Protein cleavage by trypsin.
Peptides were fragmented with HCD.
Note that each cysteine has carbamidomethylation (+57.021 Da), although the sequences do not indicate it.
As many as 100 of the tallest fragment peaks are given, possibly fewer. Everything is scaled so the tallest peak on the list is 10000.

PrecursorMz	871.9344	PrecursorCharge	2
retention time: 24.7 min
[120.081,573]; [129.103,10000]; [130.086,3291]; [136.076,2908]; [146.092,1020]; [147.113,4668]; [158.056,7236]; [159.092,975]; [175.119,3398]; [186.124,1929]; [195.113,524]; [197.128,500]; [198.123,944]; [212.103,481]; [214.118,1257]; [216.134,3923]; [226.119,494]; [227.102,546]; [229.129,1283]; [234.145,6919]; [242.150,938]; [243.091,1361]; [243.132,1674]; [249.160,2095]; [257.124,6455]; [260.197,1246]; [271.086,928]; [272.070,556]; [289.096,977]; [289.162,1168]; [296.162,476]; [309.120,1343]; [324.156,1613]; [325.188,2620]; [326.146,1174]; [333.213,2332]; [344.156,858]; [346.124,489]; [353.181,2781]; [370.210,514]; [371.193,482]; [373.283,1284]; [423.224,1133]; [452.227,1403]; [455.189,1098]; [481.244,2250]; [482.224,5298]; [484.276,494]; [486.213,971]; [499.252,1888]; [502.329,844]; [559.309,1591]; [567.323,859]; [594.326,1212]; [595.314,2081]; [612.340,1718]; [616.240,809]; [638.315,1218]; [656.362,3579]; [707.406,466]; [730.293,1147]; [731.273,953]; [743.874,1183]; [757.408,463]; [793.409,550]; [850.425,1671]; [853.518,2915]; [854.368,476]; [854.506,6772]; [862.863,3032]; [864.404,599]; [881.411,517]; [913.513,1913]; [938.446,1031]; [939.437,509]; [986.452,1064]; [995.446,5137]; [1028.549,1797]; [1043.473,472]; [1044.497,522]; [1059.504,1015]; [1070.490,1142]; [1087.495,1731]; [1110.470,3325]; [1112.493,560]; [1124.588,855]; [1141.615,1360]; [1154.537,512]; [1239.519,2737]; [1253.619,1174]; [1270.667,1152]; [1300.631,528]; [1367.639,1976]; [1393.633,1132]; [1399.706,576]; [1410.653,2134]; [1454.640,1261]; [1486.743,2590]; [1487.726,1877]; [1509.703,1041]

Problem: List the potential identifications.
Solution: (+43.01)-NVSEELDRTPPEVSK
Certainty: confident, 99%
Other contenders: nothing close

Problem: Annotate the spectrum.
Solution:
129.10 y1-H2O
130.09 y1-NH3
147.11 y1
158.06 b1
216.13 y2-H2O
229.13 a2
234.15 y2
257.12 b2
296.16 internal TPP
324.16 internal PPE
326.15 b3-H2O
333.21 y3
344.16 b3
346.12 internal SEE
423.22 internal PPEV
455.19 b4-H2O
559.31 y5
656.36 y6
743.87 y13++
757.41 y7
793.41 y14++
913.51 y8
986.45 b8
1028.55 y9
1059.50 a9
1087.50 b9
1124.59 y10-NH3
1141.62 y10
1270.67 y11
1393.63 b12-NH3
1399.71 y12
1410.65 b12
1486.74 y13
1509.70 b13

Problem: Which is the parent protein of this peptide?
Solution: Splicing factor 3B subunit 3 (SF3B3, Q15393), residues 1192 to 1206.

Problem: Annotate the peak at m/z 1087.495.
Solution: Peak m/z 1087.495 -> b9: the first 9 residues (NVSEELDRT), charge 1+.

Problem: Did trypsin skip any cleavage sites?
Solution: After R8; 1 in total.

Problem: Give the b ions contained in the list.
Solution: b1, b2, b3, b8, b9, b12 and b13.